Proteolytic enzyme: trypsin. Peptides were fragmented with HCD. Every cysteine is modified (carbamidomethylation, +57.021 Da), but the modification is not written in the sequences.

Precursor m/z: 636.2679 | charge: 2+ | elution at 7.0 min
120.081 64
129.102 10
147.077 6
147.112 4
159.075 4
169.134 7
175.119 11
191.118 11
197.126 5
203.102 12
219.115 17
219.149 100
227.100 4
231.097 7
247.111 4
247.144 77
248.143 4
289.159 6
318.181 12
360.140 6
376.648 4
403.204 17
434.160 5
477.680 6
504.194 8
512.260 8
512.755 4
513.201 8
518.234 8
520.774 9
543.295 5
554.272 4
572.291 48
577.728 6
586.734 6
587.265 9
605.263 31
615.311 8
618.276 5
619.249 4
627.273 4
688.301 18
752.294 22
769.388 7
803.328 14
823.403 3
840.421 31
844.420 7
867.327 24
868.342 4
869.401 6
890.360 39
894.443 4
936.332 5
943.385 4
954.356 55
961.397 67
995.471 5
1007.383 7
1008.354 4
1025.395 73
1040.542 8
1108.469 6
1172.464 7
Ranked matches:
* VFASDM[Oxidation]SDNNR	near certain, 99%
Chemical formula: C50H78N16O21S | Precursor error: -2.8 ppm | Explained intensity: 75% | Neutral mass: 1270.521 Da | Order not shown by the fragments: none
Fragment annotation:
mz,ion
120.08,F immonium
159.08,internal-AS
175.12,y1
191.12,internal-FA-CO
219.12,internal-FA
219.15,a2
247.14,b2
289.16,y2
318.18,b3
376.65,y6^2+
403.20,y3
434.16,y7^2+
477.68,y8^2+
504.19,y9-H2O^2+
513.20,y9^2+
518.23,y4
577.73,y10-H2O^2+
586.73,y10^2+
605.26,y5
627.27,precursor-H2O^2+
688.30,y6-CH4SO
752.29,y6
803.33,y7-CH4SO
867.33,y7
890.36,y8-CH4SO
936.33,y8-H2O
954.36,y8
961.40,y9-CH4SO
1007.38,y9-H2O
1008.35,y9-NH3
1025.40,y9
1108.47,y10-CH4SO
1172.46,y10